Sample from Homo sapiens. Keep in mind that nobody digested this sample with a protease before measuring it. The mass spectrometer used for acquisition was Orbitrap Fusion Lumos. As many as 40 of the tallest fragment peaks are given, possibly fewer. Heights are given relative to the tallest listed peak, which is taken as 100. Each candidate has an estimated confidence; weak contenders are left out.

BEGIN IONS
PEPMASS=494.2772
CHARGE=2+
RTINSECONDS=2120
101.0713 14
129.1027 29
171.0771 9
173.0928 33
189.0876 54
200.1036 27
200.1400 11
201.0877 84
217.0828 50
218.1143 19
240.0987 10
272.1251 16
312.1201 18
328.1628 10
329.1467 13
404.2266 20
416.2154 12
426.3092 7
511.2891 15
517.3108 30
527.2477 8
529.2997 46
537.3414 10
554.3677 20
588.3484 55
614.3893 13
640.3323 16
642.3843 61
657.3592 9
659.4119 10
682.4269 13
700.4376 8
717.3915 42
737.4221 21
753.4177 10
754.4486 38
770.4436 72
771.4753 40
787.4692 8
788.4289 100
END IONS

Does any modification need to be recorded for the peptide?
Nope.

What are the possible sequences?
SEAKIIQQA
Assignment confidence: very high

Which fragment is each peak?
218.11 y_2 | 700.44 y_6 | 771.48 y_7 | 217.08 b_2 | 416.22 b_4 | 529.30 b_5 | 642.38 b_6 | 770.44 b_7 | 200.10 y_2-H2O | 201.09 y_2-NH3 | 328.16 y_3-H2O | 329.15 y_3-NH3 | 754.45 y_7-NH3 | 511.29 b_5-H2O | 753.42 b_7-NH3 | 189.09 a_2 | 614.39 a_6 | 200.14 int. AK | 426.31 int. AKII | 101.07 imm Q
Probably co-isolated: AEAEALARSA [z=2] - 272.13 b_3 | 404.23 y_4 | 517.31 y_5 | 588.35 y_6 | 717.39 y_7 | 788.43 y_8